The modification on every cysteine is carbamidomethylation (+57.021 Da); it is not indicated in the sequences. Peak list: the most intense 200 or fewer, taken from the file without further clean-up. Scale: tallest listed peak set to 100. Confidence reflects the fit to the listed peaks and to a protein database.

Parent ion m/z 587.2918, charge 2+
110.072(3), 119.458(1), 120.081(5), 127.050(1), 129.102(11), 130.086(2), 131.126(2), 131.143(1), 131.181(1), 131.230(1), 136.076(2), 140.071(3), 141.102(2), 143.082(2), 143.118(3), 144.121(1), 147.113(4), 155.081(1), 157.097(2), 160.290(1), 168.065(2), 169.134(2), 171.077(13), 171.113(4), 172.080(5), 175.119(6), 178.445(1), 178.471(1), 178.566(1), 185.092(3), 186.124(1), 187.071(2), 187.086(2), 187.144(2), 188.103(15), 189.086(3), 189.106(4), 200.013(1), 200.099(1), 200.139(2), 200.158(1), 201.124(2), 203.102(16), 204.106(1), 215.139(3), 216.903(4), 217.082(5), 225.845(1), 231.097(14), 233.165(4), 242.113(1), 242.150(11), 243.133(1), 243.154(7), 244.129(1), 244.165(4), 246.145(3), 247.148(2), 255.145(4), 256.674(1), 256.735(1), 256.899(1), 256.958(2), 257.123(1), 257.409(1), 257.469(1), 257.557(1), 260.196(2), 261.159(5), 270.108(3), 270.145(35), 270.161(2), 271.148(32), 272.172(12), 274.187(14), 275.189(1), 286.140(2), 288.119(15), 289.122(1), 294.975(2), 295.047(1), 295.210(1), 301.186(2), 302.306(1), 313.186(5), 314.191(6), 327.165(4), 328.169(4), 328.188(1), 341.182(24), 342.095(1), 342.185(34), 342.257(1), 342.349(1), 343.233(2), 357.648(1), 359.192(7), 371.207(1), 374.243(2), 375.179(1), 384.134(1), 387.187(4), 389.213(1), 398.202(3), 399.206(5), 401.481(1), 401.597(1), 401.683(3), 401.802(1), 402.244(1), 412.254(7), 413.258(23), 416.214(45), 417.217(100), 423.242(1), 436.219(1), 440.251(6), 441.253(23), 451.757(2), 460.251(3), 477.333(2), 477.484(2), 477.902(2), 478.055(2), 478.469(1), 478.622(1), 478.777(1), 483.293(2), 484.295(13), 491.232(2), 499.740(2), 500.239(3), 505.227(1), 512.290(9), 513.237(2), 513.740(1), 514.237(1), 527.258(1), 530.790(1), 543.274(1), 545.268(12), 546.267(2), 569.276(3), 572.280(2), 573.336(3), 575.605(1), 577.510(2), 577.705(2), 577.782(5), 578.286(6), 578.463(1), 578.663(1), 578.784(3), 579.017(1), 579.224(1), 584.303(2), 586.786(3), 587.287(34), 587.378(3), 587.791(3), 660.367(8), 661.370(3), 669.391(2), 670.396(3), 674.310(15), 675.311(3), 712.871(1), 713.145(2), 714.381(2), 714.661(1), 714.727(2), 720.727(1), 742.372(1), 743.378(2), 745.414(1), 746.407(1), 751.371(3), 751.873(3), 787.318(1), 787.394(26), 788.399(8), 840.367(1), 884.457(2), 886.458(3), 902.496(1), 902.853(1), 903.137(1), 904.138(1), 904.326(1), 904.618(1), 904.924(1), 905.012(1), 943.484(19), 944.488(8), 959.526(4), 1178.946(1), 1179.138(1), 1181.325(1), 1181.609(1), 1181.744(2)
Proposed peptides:
* TEGVLESGEPR (confidence 99%)
Modifications: none | Monoisotopic mass: 1172.5673 Da | Mass error: +1.5 ppm | Bonds covered: 7 of 10
Annotated peaks: y1 +R 175.119; y2 +P 272.172; y5 +SGE 545.268; y6 +E 674.310; y7 +L 787.394; y8 +V 886.458; y9 +G 943.484; b2 +TE 231.097; b3 +G 288.119; b4 +V 387.187; y2-NH3 255.145; y5-H2O 527.258; b3-H2O 270.108; a2 203.102; a4 359.192; parent-H2O++ 578.286; parent++ 587.287; internal-EGV 286.140; a2 iso1 204.106; b3 iso1 289.122; y5 iso1 546.267; parent-H2O++ iso1 578.784; parent++ iso1 587.791; y6 iso1 675.311; y7 iso1 788.399; y9 iso1 944.488

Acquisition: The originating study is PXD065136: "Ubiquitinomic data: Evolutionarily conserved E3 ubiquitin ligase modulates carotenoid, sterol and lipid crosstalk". Taxonomy: Phaffia rhodozyma. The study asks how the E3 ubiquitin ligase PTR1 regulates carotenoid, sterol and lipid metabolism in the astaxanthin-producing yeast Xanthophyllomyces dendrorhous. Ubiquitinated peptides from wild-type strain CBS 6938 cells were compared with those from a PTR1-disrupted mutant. Proteins were extracted from 12 h cultures in urea buffer, alkylated with iodoacetamide, digested with trypsin and desalted on C18. K-ε-GG peptides were enriched by antibody. Analysis used nanoLC C18 on a Q Exactive HF-X in positive mode, DDA top20 with HCD. Experimental condition: strain: CBS 6938; genotype: wild type; material: cells; time: 12 h culture; extract: K-ε-GG ubiquitin remnant peptide enrichment. The proteins were cleaved with trypsin. The peptide ions were fragmented by HCD; the mass spectrometer was Q Exactive HF-X.